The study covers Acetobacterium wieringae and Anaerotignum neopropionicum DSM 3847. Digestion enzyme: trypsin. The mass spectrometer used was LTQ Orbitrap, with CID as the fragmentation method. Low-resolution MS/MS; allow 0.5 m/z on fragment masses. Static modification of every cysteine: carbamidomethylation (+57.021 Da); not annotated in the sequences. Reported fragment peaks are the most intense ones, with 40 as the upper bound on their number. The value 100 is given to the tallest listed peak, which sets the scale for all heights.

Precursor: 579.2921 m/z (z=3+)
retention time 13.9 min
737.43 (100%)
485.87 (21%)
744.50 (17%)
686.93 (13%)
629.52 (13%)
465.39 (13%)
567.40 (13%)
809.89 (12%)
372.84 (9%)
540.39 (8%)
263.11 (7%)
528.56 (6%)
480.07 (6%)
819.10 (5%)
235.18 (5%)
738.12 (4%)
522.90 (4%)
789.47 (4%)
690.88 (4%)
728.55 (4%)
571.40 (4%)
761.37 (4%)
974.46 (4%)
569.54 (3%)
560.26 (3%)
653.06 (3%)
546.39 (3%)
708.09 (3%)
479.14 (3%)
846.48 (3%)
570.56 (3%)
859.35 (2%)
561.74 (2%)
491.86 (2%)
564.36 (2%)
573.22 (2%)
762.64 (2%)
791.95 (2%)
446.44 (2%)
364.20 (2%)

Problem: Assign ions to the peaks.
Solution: y4 (446.44), y7 +PNS (744.50), y7^2 (372.84), y9^2 +GK (465.39), y10^2 +D (522.90), y12^2 +VN (629.52), y13^2 +D (686.93), y14^2 +T (737.43), y15^2 +Y (819.10), b2 +VY (263.11), b3 +T (364.20), b4 +D (479.14), y15-H2O^2 (809.89), y15-H2O^3 (540.39), b5-H2O (560.26), b9-H2O (974.46), a2 (235.18)

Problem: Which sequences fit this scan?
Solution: VYTDVNDGKPNSGTLR
Assignment confidence: very high, 99%

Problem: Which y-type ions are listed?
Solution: y4, y7, y9, y10, y12, y13, y14 and y15.

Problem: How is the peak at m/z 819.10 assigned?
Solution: Assignment for m/z 819.10: y15^2, i.e. the last 15 residues (YTDVNDGKPNSGTLR), charge 2+.

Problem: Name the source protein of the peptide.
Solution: Surface layer protein B (FXB42_10210, A0A5D0WK48, Acetobacterium wieringae), residues 375 to 390 (not unique: other genes encoding it, 2).